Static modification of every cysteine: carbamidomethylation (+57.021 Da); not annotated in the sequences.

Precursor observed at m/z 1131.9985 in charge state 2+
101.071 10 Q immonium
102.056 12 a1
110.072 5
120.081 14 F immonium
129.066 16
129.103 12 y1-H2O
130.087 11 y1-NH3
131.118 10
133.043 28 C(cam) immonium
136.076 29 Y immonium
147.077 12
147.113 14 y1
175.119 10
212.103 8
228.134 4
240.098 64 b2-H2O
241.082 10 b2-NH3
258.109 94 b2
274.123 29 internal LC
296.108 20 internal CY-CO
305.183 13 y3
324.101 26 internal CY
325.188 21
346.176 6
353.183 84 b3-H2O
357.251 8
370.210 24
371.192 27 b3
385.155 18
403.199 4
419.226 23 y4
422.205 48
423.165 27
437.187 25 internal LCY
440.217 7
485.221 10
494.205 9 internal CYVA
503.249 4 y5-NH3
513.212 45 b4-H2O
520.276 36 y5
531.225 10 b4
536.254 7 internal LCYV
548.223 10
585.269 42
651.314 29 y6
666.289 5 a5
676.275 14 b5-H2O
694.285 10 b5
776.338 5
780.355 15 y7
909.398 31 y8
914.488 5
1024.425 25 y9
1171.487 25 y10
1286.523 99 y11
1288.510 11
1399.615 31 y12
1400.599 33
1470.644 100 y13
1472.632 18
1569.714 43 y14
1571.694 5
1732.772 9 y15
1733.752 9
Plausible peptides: {"EQLCYVALDFDEEMTNSAK": "firm, 99%"}
Modified residues: only the fixed ones
Formula: C96H147N23O36S2
Explained intensity: 74%
Backbone bonds with an ion: 16 of 18

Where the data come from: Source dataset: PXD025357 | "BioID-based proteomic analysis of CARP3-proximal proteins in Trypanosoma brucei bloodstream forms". The sample analysed here came from Trypanosoma brucei. The sample: material: cells; time: bloodstream form. Proteins were digested with trypsin. Source instrument: Q Exactive. Where isotope peaks gave a fragment's charge, it was converted to its singly charged m/z.